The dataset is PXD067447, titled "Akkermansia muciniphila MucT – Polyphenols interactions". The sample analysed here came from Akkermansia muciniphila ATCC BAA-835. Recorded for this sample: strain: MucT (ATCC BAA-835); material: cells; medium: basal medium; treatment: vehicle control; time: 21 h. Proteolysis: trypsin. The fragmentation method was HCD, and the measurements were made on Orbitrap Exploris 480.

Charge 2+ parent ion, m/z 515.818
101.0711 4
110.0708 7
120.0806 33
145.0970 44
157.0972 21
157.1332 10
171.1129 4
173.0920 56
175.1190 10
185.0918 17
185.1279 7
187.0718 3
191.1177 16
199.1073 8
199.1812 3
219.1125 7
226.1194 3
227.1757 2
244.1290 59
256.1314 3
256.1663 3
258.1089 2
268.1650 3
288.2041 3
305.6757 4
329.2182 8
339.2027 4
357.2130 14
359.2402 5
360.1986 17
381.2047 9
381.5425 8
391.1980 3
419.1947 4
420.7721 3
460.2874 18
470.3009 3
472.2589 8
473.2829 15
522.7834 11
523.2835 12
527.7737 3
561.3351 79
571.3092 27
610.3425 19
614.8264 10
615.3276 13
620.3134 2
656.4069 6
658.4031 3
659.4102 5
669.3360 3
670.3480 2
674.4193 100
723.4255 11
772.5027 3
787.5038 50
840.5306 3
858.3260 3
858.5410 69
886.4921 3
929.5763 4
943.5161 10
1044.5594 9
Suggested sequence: TAALLTTALR
P(correct): 99%
Modified residues: none
Formula: C45H83N13O14
Calculated mass: 1029.6182 Da
Explained intensity: 62%
Bonds covered: 9 of 9
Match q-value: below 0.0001
Organism: Akkermansia muciniphila
Observed mass: 1029.621 Da
Annotation: 674.4193 -> y6+; 561.3351 -> y5+; 858.5410 -> y8+; 244.1290 -> b3+; 173.0920 -> b2+; 787.5038 -> y7+; 145.0970 -> a2+; 460.2874 -> y4+; 357.2130 -> b4+; 175.1190 -> y1+; 157.1332 -> int. AL-CO; 329.2182 -> a4+; 185.1279 -> int. AL; 656.4069 -> y6-H2O+; 359.2402 -> y3+; 929.5763 -> y9+; 339.2027 -> b4-H2O+; 420.7721 -> y8-H2O++; 199.1812 -> int. LL-CO; 256.1663 -> int. AAL; 840.5306 -> y8-H2O+; 226.1194 -> b3-H2O+; 288.2041 -> y2+; 470.3009 -> b5+; 227.1757 -> int. LL